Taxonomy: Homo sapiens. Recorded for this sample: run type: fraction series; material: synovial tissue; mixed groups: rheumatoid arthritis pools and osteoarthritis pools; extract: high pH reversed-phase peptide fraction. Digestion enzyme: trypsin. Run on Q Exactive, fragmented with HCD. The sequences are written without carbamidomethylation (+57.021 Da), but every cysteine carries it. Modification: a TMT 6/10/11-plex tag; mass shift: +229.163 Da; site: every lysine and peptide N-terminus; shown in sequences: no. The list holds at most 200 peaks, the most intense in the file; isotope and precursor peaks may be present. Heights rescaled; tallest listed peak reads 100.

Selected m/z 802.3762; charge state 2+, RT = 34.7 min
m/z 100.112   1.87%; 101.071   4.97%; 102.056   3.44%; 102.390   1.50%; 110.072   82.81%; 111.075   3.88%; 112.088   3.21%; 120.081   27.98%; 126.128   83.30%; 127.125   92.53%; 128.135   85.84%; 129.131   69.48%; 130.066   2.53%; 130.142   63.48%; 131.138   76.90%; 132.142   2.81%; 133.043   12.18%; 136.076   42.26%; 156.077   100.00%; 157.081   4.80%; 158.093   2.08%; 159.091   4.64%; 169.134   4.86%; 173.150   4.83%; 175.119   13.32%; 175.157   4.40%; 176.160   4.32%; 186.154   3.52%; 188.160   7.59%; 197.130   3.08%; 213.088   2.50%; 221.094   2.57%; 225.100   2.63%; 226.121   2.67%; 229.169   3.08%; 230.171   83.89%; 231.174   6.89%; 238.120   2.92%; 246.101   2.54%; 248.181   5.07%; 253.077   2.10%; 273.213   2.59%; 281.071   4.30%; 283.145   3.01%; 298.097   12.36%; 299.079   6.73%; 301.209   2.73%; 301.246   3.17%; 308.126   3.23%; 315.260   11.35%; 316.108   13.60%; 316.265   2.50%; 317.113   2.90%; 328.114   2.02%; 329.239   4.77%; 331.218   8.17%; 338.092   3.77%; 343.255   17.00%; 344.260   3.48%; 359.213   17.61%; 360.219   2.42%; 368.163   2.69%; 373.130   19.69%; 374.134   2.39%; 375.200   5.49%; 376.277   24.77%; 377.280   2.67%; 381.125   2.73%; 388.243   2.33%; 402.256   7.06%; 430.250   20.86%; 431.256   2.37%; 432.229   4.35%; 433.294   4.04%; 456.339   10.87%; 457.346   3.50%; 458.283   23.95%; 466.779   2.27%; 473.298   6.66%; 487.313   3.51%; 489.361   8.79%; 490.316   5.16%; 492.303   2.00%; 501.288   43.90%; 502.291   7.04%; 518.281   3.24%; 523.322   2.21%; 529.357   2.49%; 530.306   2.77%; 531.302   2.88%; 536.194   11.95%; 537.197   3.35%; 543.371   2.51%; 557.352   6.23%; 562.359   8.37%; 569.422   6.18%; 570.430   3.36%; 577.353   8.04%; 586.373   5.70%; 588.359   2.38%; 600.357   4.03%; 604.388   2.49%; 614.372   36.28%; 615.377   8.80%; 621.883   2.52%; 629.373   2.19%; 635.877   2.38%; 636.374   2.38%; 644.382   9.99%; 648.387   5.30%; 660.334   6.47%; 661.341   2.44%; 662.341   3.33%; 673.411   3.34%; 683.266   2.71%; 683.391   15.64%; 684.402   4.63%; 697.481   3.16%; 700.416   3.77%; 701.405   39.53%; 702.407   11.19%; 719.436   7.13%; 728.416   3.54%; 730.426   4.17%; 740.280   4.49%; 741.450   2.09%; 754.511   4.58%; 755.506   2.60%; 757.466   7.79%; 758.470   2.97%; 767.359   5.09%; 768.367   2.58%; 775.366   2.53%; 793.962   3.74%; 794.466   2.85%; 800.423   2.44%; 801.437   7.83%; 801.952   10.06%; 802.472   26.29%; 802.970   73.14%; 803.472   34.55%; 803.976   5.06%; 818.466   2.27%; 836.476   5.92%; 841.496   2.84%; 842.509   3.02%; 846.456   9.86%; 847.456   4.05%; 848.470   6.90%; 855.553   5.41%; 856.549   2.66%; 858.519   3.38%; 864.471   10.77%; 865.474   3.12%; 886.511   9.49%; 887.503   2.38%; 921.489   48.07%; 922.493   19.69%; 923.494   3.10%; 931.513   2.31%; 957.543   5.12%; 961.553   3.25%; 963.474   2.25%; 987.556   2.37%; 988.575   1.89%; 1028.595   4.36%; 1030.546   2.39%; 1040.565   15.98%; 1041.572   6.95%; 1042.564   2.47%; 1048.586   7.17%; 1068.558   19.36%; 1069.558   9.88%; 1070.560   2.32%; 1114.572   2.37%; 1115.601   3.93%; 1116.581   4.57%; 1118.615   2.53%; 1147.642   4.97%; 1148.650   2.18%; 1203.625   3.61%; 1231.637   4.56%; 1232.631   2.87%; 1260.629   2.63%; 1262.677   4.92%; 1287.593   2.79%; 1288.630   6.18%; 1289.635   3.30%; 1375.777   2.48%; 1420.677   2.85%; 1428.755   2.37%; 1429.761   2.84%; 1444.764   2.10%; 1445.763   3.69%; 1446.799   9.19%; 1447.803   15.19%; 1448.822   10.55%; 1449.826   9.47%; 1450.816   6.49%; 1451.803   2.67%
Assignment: EAALSYGFYGCH
Est. probability: 99%
Runners-up: none found
Mods: only the fixed ones
Elemental formula: C70[13C]4H103N16[15N]O21S
Precursor mass error: +2.4 ppm
Matched intensity: 63%
Backbone bonds with an ion: 11 of 11
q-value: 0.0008
From protein: Phospholipase A2, membrane associated (PLA2G2A, P14555)
Taxon: Homo sapiens
Neutral mass: 1602.738 Da
Specificity: one end was not made by the enzyme
Assignments:
102.056 imm(E)
110.072 imm(H)
111.075 imm(H)+i
120.081 imm(F)
126.128 tag reporter
127.125 tag reporter
128.135 tag reporter
129.131 tag reporter
130.142 tag reporter
131.138 tag reporter
132.142 tag reporter+i
133.043 imm(C(cam))
136.076 imm(Y)
156.077 y1
157.081 y1+i
221.094 int. YG
230.171 whole tag
231.174 whole tag+i
298.097 y2-H2O
308.126 int. SYG
316.108 y2
317.113 y2+i
331.218 a1
359.213 b1
360.219 b1+i
368.163 int. YGF
373.130 y3
374.134 y3+i
381.125 int. YGC
402.256 a2
430.250 b2
431.256 b2+i
473.298 a3
501.288 b3
502.291 b3+i
536.194 y4
537.197 y4+i
586.373 a4
614.372 b4
615.377 b4+i
673.411 a5
683.266 y5
683.391 b5-H2O
701.405 b5
702.407 b5+i
740.280 y6
836.476 a6
846.456 b6-H2O
847.456 b6-H2O+i
864.471 b6
865.474 b6+i
921.489 b7
922.493 b7+i
923.494 b7+2i
1040.565 a8
1041.572 a8+i
1068.558 b8
1069.558 b8+i
1070.560 b8+2i